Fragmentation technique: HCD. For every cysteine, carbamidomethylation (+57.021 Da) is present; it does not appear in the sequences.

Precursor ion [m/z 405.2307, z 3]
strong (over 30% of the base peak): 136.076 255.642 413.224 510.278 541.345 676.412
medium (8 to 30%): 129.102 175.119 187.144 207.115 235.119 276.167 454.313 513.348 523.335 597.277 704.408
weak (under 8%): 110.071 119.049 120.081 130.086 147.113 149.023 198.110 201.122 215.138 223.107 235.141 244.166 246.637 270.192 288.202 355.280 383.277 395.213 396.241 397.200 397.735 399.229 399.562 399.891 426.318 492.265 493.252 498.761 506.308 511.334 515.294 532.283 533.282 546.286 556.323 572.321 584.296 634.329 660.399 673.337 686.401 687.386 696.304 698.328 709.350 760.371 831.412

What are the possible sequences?
RLLASYPHTR
Chance of being right: 99%

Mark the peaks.
510.28	y4
136.08	Y immonium
541.35	b5
255.64	y4 2+
413.22	y3
676.41	a6
704.41	b6
523.34	b5-H2O
454.31	b4
276.17	y2
513.35	a5
175.12	y1
235.12	internal PH
207.12	y3 2+
383.28	b3
246.64	y4-H2O 2+
110.07	H immonium
760.37	y6
493.25	y4-NH3
426.32	a4
673.34	y5
395.21	y3-H2O
270.19	b2
492.27	y4-H2O
687.39	b6-NH3
355.28	a3
686.40	b6-H2O
831.41	y7
198.11	y3-H2O 2+
399.23	precursor-H2O 3+